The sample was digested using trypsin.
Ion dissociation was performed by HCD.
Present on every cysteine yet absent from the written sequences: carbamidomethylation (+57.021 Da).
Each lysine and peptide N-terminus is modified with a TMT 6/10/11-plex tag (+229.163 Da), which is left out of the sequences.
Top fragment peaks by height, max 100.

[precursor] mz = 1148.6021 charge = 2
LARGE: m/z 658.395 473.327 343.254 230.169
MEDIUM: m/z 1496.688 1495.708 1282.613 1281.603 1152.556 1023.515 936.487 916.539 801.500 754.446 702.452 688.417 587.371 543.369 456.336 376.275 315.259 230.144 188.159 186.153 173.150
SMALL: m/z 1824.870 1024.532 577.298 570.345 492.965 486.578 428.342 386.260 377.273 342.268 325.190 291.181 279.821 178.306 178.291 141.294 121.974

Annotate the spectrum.
y(1) +K = 376.275, y(2) +P = 473.327, y(3) +N = 587.371, y(4) +T = 688.417, y(5) +L = 801.500, y(6) +D = 916.539, b(1) +I = 343.254, b(2) +L = 456.336, b(3) +S = 543.369, b(4) +D = 658.395, b(6) +YD = 936.487, b(7) +S = 1023.515, b(8) +E = 1152.556, b(9) +E = 1281.603, b(11) +VD = 1495.708, y(3)-NH3 = 570.345, a(1) = 315.259, a(2) = 428.342, tag ion = 230.169, b(9) isotope = 1282.613

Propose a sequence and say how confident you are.
ILSDYDSEEVDLTNPK (confident)

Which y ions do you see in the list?
y1, y2, y3, y4, y5 and y6.

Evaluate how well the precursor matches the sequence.
Compared with the calculated m/z (1148.6017), the error amounts to +0.4 ppm.